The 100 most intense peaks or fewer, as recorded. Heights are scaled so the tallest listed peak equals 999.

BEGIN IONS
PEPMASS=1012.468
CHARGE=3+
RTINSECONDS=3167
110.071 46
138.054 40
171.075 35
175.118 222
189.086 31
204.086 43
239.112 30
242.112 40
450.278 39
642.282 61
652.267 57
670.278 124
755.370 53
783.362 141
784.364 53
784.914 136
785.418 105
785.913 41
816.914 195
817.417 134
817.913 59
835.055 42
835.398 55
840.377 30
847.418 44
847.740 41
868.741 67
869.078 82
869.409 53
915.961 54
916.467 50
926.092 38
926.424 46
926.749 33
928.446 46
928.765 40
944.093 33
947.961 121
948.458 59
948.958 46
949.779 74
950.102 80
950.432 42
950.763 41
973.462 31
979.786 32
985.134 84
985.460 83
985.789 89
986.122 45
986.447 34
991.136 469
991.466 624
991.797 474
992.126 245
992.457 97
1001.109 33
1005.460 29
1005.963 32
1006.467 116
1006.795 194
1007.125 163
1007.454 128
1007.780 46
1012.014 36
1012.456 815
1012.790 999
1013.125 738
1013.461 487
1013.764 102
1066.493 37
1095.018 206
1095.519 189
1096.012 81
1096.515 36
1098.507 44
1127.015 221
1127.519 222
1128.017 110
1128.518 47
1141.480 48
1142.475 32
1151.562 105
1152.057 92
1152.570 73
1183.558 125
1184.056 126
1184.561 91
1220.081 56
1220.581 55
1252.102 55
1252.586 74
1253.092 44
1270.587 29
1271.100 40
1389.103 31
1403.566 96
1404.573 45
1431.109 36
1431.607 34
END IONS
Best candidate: STAGDTHLGGEDFDNRM[+15.9949]VSHLAEEFKR - 99%
PTMs: oxidation on M17
Chemical formula: C127H195N39O46S
Monoisotopic mass: 3034.3839 Da
Protein: Heat shock-related 70 kDa protein 2 (HSPA2, P54652)
Precursor neutral mass: 3034.382 Da
Stretches of unproven order: S1-T2, G4-T6, G10-E11, F13-D14, N15-E24, F25-K26
Fragment matches: 175.12 y1 | 450.28 y3 | 816.91 y13++ | 947.96 y15++ | 1005.46 y16++ | 1098.51 y18++ | 1127.02 y19++ | 1183.56 y20++ | 1252.10 y21++ | 926.09 y24+++ | 189.09 b2 | 670.28 b7 | 783.36 b8 | 840.38 b9 | 1141.48 b12 | 1403.57 b14 | 784.91 y13-CH4SO++ | 915.96 y15-CH4SO++ | 1095.02 y19-CH4SO++ | 1151.56 y20-CH4SO++ | 1220.08 y21-CH4SO++ | 171.08 b2-H2O | 242.11 b3-H2O | 652.27 b7-H2O | 642.28 a7 | 755.37 a8 | 991.14 precursor-CH4SO+++ | 1006.47 precursor-H2O+++ | 239.11 internal TH | 110.07 imm. H | 784.36 b8 13C | 785.42 y13-CH4SO++ 13C | 785.91 y13-CH4SO++ 13C2 | 817.42 y13++ 13C | 817.91 y13++ 13C2 | 916.47 y15-CH4SO++ 13C | 926.42 y24+++ 13C | 948.46 y15++ 13C | 948.96 y15++ 13C2 | 991.47 precursor-CH4SO+++ 13C | 991.80 precursor-CH4SO+++ 13C2 | 992.13 precursor-CH4SO+++ 13C3 | 1005.96 y16++ 13C | 1006.80 precursor-H2O+++ 13C | 1007.13 precursor-H2O+++ 13C2 | 1007.45 precursor-H2O+++ 13C3 | 1095.52 y19-CH4SO++ 13C | 1096.01 y19-CH4SO++ 13C2 | 1096.52 y19-CH4SO++ 13C3 | 1127.52 y19++ 13C | 1128.02 y19++ 13C2 | 1128.52 y19++ 13C3 | 1142.48 b12 13C | 1152.06 y20-CH4SO++ 13C | 1184.06 y20++ 13C | 1184.56 y20++ 13C2 | 1220.58 y21-CH4SO++ 13C | 1404.57 b14 13C

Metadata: The sample was sourced from Homo sapiens. Recorded for this sample: material: ejaculated spermatozoa. For digestion, trypsin was used. The technique used to fragment the peptides was HCD.